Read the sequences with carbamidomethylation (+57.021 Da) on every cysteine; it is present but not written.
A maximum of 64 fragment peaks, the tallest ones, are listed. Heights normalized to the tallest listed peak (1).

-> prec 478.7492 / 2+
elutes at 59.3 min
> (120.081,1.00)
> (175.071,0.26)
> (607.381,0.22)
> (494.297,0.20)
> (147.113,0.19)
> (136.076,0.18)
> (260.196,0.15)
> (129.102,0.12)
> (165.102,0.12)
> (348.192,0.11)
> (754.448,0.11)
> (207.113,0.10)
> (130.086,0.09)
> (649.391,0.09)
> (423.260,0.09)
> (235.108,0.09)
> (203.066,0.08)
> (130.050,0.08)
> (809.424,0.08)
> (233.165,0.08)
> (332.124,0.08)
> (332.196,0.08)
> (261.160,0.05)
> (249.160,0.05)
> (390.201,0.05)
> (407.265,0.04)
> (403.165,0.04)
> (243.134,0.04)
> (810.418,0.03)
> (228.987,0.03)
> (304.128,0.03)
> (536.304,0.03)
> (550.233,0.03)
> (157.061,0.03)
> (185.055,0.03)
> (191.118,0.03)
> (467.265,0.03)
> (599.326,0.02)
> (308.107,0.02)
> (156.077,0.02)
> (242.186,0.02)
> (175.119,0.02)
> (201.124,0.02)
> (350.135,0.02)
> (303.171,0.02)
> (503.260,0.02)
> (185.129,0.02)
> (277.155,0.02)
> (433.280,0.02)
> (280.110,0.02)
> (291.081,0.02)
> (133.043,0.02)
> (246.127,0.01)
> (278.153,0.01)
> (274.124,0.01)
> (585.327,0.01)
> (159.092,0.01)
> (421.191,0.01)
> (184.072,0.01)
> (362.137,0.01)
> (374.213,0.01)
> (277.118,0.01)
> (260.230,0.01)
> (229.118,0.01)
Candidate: FCLEFLK
Estimated confidence: 99%
Molecular formula: C46H69N9O11S
Theoretical neutral mass: 955.4837 Da
Share of listed intensity explained: 44%
Observed mass: 955.484 Da
Stretches of unproven order: none
Peaks accounted for:
120.081  Imm-F
129.102  y1-H2O
130.086  y1-NH3
133.043  Imm-C(cam)
147.113  y1
242.186  y2-H2O
260.196  y2
280.110  a2
308.107  b2
390.201  internal LEF
403.165  internal CLE
407.265  y3
421.191  b3
536.304  y4
550.233  b4
649.391  y5
809.424  y6

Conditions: Digested with trypsin. The instrument in this experiment was Orbitrap Exploris 480; ions were fragmented by HCD.